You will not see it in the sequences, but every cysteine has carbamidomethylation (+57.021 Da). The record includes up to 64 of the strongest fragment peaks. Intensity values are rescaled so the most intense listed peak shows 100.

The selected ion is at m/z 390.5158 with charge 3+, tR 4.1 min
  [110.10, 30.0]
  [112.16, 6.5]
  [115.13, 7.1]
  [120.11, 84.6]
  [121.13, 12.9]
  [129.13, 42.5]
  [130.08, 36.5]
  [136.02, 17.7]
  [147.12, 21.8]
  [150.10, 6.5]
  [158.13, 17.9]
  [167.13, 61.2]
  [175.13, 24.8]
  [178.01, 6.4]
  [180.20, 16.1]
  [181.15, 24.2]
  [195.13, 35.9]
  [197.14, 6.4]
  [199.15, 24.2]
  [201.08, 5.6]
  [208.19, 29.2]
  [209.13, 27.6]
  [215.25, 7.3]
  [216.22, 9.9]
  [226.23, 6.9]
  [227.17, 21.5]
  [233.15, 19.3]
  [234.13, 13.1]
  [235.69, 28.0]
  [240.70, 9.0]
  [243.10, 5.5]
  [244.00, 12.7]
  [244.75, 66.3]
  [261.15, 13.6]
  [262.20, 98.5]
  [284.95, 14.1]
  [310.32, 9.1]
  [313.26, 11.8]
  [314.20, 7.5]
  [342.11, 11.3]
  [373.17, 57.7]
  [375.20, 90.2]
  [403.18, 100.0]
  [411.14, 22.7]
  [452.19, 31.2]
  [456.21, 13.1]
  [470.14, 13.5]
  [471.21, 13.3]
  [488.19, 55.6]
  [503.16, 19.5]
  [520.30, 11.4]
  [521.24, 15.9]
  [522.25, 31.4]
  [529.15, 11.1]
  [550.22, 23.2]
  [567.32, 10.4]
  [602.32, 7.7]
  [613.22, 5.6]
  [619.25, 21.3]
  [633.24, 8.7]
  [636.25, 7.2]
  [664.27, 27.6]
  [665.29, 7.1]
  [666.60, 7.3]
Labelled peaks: imm H = 110.10 | imm F = 120.11 | y1-NH3 = 158.13 | y1 = 175.13 | a2 = 199.15 | b2 = 227.17 | y4^2 = 244.75 | y2 = 262.20 | b5^2 = 284.95 | y6^2 = 375.20 | b4-H2O = 403.18 | y4 = 488.19 | y9^2 = 521.24 | y5 = 602.32
Matches:
  EPGHFNPESR (confidence 99%)
Modifications: none
Calculated monoisotopic mass: 1168.5261 Da
Backbone bonds with an ion: 7 of 9
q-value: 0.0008
Residues the ladder does not order: G3-H4, P7-E8

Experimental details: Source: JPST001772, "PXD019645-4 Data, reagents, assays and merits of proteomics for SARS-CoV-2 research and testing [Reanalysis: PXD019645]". Proteins were digested with trypsin. Source instrument: Orbitrap Fusion Lumos. MS2 resolution: low (0.5 m/z tolerance).